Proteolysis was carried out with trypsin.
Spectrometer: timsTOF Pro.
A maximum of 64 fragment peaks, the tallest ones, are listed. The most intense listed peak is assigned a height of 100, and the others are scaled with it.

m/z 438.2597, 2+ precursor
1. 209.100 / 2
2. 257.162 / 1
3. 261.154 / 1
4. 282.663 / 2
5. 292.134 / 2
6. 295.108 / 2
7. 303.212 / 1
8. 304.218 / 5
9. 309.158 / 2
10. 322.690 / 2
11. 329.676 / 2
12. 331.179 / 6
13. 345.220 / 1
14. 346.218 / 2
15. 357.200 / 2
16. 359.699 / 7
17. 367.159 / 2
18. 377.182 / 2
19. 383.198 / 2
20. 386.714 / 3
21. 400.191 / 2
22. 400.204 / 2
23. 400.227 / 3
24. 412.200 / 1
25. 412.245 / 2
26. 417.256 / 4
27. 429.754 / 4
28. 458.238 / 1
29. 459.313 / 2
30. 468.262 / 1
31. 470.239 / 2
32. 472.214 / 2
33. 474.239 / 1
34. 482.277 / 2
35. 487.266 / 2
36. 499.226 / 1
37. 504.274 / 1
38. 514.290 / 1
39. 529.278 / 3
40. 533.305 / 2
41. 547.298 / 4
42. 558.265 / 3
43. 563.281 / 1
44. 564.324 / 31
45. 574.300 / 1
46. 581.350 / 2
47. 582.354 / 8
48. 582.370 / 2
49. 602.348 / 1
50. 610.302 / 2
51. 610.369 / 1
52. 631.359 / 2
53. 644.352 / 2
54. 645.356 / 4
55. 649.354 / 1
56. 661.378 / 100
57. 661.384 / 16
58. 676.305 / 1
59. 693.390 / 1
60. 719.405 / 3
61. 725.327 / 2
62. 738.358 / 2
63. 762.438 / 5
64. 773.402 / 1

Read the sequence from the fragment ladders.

The precursor has m/z 438.2597 and charge 2+, which gives a neutral mass of 874.505 Da.

Here is the y series, read from the C-terminus and starting from water plus a proton (19.018):
y2 303.212: +284.194 = possibly K + R
y3 417.256: +114.044 = N
y4 564.324: +147.068 = F
y5 661.378: +97.054 = P
y6 762.438: +101.060 = T
What is left from the last y ion to MH+: 113.07 = L/I

Sequence with mass gaps: LTPFN[284.194]. Any L could be I.

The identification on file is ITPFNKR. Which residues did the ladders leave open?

- KR: calculated 284.196, observed 284.194
The peptide's calculated mass is 874.502 Da.

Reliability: 0.98
Fragment ions:
- 303.212: y(2)
- 417.256: y(3)
- 564.324: y(4)
- 282.663: y(4)^2
- 661.378: y(5)
- 762.438: y(6)
- 400.227: y(3)-NH3
- 547.298: y(4)-NH3
- 644.352: y(5)-NH3
- 429.754: precursor-NH3^2
- 487.266: PFNK internal